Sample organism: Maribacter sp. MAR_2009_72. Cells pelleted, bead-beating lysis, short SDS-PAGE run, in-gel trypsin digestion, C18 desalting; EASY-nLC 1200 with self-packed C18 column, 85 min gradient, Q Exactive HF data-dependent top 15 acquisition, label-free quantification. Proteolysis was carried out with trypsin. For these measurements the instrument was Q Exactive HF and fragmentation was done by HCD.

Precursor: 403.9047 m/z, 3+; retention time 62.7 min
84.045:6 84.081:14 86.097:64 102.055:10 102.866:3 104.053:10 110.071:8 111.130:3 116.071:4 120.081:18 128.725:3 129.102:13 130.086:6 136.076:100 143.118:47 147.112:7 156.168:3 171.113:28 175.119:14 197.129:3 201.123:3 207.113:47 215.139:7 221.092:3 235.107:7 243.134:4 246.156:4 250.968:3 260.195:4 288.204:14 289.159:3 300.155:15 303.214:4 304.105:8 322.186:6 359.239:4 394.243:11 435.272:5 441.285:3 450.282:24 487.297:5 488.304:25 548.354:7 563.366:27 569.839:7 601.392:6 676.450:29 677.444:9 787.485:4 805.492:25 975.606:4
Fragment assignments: 136.076 is immonium Y | 86.097 is immonium L/I | 143.118 is int(GL-CO) | 207.113 is a2+ | 676.450 is y5+ | 171.113 is int(GL) | 563.366 is y4+ | 805.492 is y6+ | 488.304 is y8++ | 450.282 is y3+ | 120.081 is immonium F | 300.155 is int(GLE) | 84.081 is immonium K-NH3 | 129.102 is y1-H2O+ | 394.243 is y6-H2O++ | 102.055 is immonium E | 215.139 is int(LE-CO) | 147.112 is y1+ | 235.107 is b2+ | 569.839 is y9++ | 84.045 is immonium E-H2O | 130.086 is y1-NH3+ | 787.485 is y6-H2O+ | 303.214 is y2+ | 975.606 is y8+ | 243.134 is int(LE) | 221.092 is int(YG)
Top hit: AYGLELLFRK
Confidence: 0.99
Chemical formula: C58H92N14O14; Calculated mass: 1208.6917 Da; Share of listed intensity explained: 80%; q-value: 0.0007